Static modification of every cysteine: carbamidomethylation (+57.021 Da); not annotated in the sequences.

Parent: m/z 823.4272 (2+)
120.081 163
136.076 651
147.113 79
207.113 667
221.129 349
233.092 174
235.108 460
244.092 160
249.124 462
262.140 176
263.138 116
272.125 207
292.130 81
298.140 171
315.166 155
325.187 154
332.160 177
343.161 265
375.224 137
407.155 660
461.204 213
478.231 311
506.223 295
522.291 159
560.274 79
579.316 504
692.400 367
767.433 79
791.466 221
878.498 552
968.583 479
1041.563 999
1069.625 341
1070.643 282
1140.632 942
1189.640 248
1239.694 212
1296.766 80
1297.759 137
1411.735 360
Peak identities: y1+ +K = 147.11; y2+ +D = 262.14; y3+ +I = 375.22; y4+ +F = 522.29; y5+ +G = 579.32; y6+ +I = 692.40; y7+ +V = 791.47; y8+ +S = 878.50; y9+ +Y = 1041.56; y10+ +V = 1140.63; y11+ +V = 1239.69; y13+ +GD = 1411.74; b2+ +YA = 235.11; b3+ +G = 292.13; b4+ +D = 407.16; b5+ +V = 506.22; a2+ = 207.11; a5+ = 478.23; internal AGD = 244.09; internal VY = 263.14; internal GDV = 272.13; internal AGDV = 343.16; immonium F = 120.08; immonium Y = 136.08
Interpretation: YAGDVVYSVIGFIDK, probability 99%
Mods: none | Chemical formula: C78H116N16O23 | Calculated mass: 1644.8399 Da | Matched intensity: 71% | From protein: Unconventional myosin-Id (MYO1D, O94832) | Stretches of unproven order: Y1-A2

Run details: The sample was prepared from Homo sapiens. The sample: run type: fraction series; strain: Hep3B; material: cells; health: hepatocellular carcinoma; method: Q Exactive, data-dependent LC-MS/MS; fraction: fraction 14. Spectra were acquired by HCD fragmentation.